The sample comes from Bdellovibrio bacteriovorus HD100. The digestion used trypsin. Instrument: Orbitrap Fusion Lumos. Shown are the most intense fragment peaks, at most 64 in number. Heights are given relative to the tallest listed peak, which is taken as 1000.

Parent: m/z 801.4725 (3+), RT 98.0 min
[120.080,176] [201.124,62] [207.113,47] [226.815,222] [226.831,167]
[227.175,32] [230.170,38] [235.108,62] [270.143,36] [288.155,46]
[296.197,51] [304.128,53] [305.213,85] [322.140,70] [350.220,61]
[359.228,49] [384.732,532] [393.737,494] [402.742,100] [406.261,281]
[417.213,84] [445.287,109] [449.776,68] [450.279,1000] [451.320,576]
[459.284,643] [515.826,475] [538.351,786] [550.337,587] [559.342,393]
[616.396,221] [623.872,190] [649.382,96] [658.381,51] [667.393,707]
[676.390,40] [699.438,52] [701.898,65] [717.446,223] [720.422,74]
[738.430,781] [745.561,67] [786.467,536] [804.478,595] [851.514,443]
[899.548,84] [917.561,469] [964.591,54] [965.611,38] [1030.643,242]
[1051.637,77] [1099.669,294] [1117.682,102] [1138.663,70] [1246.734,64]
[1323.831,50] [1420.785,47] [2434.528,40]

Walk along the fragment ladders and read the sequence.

The precursor ion (m/z 801.4725, charge 3+) has a neutral mass of 2401.396 Da.

The y series is read from the C-terminus and starts from water plus a proton (19.018):
y1 451.320: +432.302 = K(+304.21)
y2 538.351: +87.031 = S
y3 667.393: +129.042 = E
y4 738.430: +71.037 = A
y5 851.514: +113.084 = L/I
y6 964.591: +113.077 = L/I
y7 1051.637: +87.046 = S
y8 1138.663: +87.026 = S
From: last y ion; to: whole peptide (MH+); difference: 1263.74 = unidentified residues

Reading from the N-terminal end, the b series starts at a proton (1.007):
b1 406.261: +405.254 = T with the terminal +304.21
b3 616.396: +210.135 = tentatively L/I + P, order unknown
b4 717.446: +101.050 = T
b5 804.478: +87.032 = S
b6 917.561: +113.083 = L/I
b7 1030.643: +113.082 = L/I
b8 1117.682: +87.039 = S

b 1117.682 plus y 1138.663 differs from the neutral mass plus two protons by 147.07 = F

These singly charged ions give only part of the sequence: (tmtpro)-T<210.135>TSLLSFSSLLAESK(tmtpro). L = Leu or Ile.

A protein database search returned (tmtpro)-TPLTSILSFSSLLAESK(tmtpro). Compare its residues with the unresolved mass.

210.135 Da is PL, whose residues add up to 210.137.
The peptide's calculated mass is 2401.397 Da.

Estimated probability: 99%
What each peak is: 538.351 -> y2+; 738.430 -> y4+; 667.393 -> y3+; 804.478 -> b5+; 451.320 -> y1+; 786.467 -> b5-H2O+; 917.561 -> b6+; 851.514 -> y5+; 1099.669 -> b8-H2O+; 406.261 -> b1+; 1030.643 -> b7+; 717.446 -> b4+; 616.396 -> b3+; 120.080 -> immonium F; 1117.682 -> b8+; 649.382 -> y3-H2O+; 305.213 -> cleaved tag; 899.548 -> b6-H2O+; 1051.637 -> y7+; 720.422 -> y4-H2O+; 1138.663 -> y8+; 322.140 -> int. SFS; 1246.734 -> b9-H2O+; 235.108 -> int. SF; 201.124 -> int. SI; 964.591 -> y6+; 304.128 -> int. SFS-H2O; 699.438 -> b4-H2O+; 207.113 -> int. SF-CO; 288.155 -> int. SSL; 270.143 -> int. SSL-H2O; 227.175 -> int. IL